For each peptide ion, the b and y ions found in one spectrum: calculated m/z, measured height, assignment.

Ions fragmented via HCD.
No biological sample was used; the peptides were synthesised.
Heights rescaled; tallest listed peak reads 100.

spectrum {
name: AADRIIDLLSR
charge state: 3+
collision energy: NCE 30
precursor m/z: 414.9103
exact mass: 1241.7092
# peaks
143.08 : 16 "b2" | 175.12 : 19 "y1" | 207.61 : 4 "b4++" | 262.15 : 39 "y2" | 375.24 : 70 "y3" |
378.21 : 4 "b7++" | 414.21 : 34 "b4" | 488.32 : 68 "y4" | 493.31 : 33 "y8++" | 527.29 : 51 "b5" |
550.82 : 100 "y9++" | 586.34 : 99 "y10++" | 603.35 : 81 "y5" | 640.38 : 7 "b6" | 716.43 : 12 "y6" |
755.40 : 54 "b7" | 829.51 : 7 "y7" | 868.49 : 8 "b8"
}

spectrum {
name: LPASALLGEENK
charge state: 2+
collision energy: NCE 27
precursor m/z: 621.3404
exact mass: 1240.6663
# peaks
147.11 : 2 "y1" | 211.14 : 14 "b2" | 261.16 : 7 "y2" | 282.18 : 8 "b3" | 369.21 : 4 "b4" |
390.20 : 3 "y3" | 440.25 : 11 "b5" | 519.24 : 3 "y4" | 553.33 : 13 "b6" | 564.80 : 100 "y11++" |
576.26 : 25 "y5" | 666.42 : 5 "b7" | 689.35 : 16 "y6" | 802.43 : 13 "y7" | 852.48 : 1 "b9" |
873.47 : 8 "y8" | 960.50 : 17 "y9" | 981.53 : 2 "b10" | 1031.54 : 22 "y10" | 1128.59 : 7 "y11"
}

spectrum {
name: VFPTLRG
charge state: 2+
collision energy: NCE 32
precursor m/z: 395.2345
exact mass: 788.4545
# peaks
232.14 : 2 "y2" | 247.14 : 4 "b2" | 272.17 : 28 "y5++" | 345.22 : 9 "y3" | 446.27 : 35 "y4" |
543.32 : 100 "y5" | 690.39 : 4 "y6"
}

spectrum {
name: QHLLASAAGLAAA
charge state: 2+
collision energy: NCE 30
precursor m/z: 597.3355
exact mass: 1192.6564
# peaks
161.09 : 22 "y2" | 232.13 : 9 "y3" | 266.12 : 4 "b2" | 361.20 : 6 "b7++" | 379.21 : 5 "b3" |
396.72 : 18 "b8++" | 402.23 : 2 "y5" | 425.23 : 48 "b9++" | 473.27 : 8 "y6" | 481.77 : 29 "b10++" |
492.29 : 4 "b4" | 517.29 : 13 "b11++" | 552.81 : 1 "b12++" | 563.33 : 6 "b5" | 650.36 : 5 "b6" |
721.40 : 9 "b7" | 792.44 : 9 "b8" | 849.46 : 100 "b9" | 962.54 : 17 "b10" | 1033.58 : 7 "b11"
}

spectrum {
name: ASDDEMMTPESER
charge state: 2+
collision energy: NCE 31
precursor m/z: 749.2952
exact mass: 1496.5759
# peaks
159.08 : 10 "b2" | 175.12 : 12 "y1" | 274.10 : 8 "b3" | 304.16 : 3 "y2" | 389.13 : 11 "b4" |
391.19 : 15 "y3" | 518.17 : 11 "b5" | 520.24 : 4 "y4" | 617.29 : 100 "y5" | 649.21 : 6 "b6" |
718.34 : 66 "y6" | 780.25 : 2 "b7" | 849.38 : 83 "y7" | 980.42 : 61 "y8" | 1109.46 : 20 "y9" |
1224.49 : 13 "y10" | 1339.51 : 11 "y11"
}

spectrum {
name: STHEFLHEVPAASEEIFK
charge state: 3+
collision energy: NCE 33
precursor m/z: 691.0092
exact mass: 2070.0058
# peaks
147.11 : 10 "y1" | 189.09 : 4 "b2" | 294.18 : 15 "y2" | 326.15 : 6 "b3" | 407.27 : 5 "y3" |
426.70 : 54 "b7++" | 455.19 : 9 "b4" | 491.22 : 100 "b8++" | 496.26 : 38 "y9++" | 536.31 : 5 "y4" |
540.76 : 18 "b9++" | 589.29 : 2 "b10++" | 602.26 : 12 "b5" | 624.80 : 3 "b11++" | 660.32 : 2 "b12++" |
665.35 : 4 "y5" | 678.84 : 2 "y12++" | 715.34 : 19 "b6" | 752.38 : 8 "y6" | 823.42 : 17 "y7" |
832.88 : 2 "b15++" | 852.40 : 9 "b7" | 873.44 : 2 "y15++" | 894.46 : 14 "y8" | 941.97 : 2 "y16++" |
981.44 : 13 "b8" | 991.51 : 69 "y9" | 992.49 : 37 "y17++" | 1080.51 : 11 "b9" | 1090.58 : 6 "y10" |
1219.62 : 2 "y11"
}

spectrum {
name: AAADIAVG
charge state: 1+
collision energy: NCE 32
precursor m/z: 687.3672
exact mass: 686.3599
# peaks
143.08 : 22 "b2" | 175.11 : 5 "y2" | 214.12 : 16 "b3" | 246.14 : 2 "y3" | 329.15 : 100 "b4" |
359.23 : 1 "y4" | 442.23 : 55 "b5" | 513.27 : 37 "b6" | 612.34 : 4 "b7"
}

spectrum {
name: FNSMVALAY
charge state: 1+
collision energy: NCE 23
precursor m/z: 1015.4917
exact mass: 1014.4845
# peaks
253.12 : 4 "y2" | 262.12 : 4 "b2" | 349.15 : 8 "b3" | 366.20 : 2 "y3" | 437.24 : 6 "y4" |
480.19 : 15 "b4" | 536.31 : 11 "y5" | 579.26 : 39 "b5" | 650.30 : 66 "b6" | 667.35 : 3 "y6" |
754.38 : 3 "y7" | 763.38 : 92 "b7" | 834.42 : 100 "b8"
}

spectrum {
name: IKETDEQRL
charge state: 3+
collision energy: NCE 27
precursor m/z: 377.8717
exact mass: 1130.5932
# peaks
132.10 : 11 "y1" | 242.19 : 7 "b2" | 288.20 : 21 "y2" | 294.16 : 10 "b5++" | 416.26 : 72 "y3" |
472.28 : 7 "b4" | 500.76 : 26 "b8++" | 509.76 : 100 "y8++" | 545.30 : 41 "y4" | 587.30 : 9 "b5" |
660.33 : 13 "y5" | 761.38 : 17 "y6" | 890.42 : 17 "y7"
}

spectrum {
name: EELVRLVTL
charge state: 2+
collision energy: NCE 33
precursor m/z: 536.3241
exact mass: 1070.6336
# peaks
132.10 : 50 "y1" | 233.15 : 100 "y2" | 259.09 : 35 "b2" | 332.22 : 1 "y3" | 370.72 : 2 "b6++" |
372.18 : 6 "b3" | 601.40 : 41 "y5" | 627.35 : 15 "b5" | 700.47 : 54 "y6" | 740.43 : 22 "b6" |
813.56 : 87 "y7" | 839.50 : 45 "b7" | 940.55 : 13 "b8" | 942.60 : 8 "y8"
}

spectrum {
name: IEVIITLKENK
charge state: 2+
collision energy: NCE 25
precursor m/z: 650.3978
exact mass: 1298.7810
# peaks
147.11 : 7 "y1" | 243.13 : 100 "b2" | 261.16 : 22 "y2" | 342.20 : 88 "b3" | 390.20 : 9 "y3" |
423.26 : 4 "y7++" | 455.29 : 40 "b4" | 479.80 : 11 "y8++" | 518.29 : 15 "y4" | 520.32 : 2 "b9++" |
529.33 : 77 "y9++" | 568.37 : 12 "b5" | 593.86 : 32 "y10++" | 631.38 : 17 "y5" | 669.42 : 6 "b6" |
732.43 : 63 "y6" | 782.50 : 3 "b7" | 845.51 : 87 "y7" | 958.59 : 57 "y8" | 1039.64 : 14 "b9" |
1057.66 : 46 "y9" | 1153.68 : 4 "b10" | 1186.70 : 6 "y10"
}

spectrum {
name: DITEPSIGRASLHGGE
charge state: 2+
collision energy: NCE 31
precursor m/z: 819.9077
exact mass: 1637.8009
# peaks
229.12 : 36 "b2" | 330.17 : 33 "b3" | 399.16 : 27 "y4" | 459.21 : 9 "b4" | 512.25 : 4 "y5" |
590.81 : 81 "y12++" | 655.33 : 12 "y13++" | 670.32 : 4 "y7" | 689.36 : 13 "b13++" | 705.85 : 27 "y14++" |
717.87 : 8 "b14++" | 746.38 : 6 "b15++" | 762.39 : 8 "y15++" | 883.44 : 21 "y9" | 996.52 : 5 "y10" |
1083.55 : 12 "y11" | 1127.57 : 5 "b11" | 1180.61 : 100 "y12" | 1240.65 : 24 "b12" | 1309.65 : 11 "y13" |
1410.70 : 14 "y14"
}

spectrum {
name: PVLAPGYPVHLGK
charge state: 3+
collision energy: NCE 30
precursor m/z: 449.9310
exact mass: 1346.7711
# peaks
147.11 : 6 "y1" | 197.13 : 39 "b2" | 204.13 : 12 "y2" | 227.64 : 3 "y4++" | 310.21 : 31 "b3" |
317.22 : 16 "y3" | 325.70 : 54 "y6++" | 381.25 : 41 "b4" | 407.23 : 5 "y7++" | 454.28 : 41 "y4" |
484.27 : 59 "y9++" | 519.79 : 6 "y10++" | 535.32 : 53 "b6" | 553.35 : 20 "y5" | 650.40 : 100 "y6" |
698.39 : 10 "b7" | 813.46 : 8 "y7" | 870.48 : 15 "y8" | 967.54 : 11 "y9" | 1038.57 : 1 "y10"
}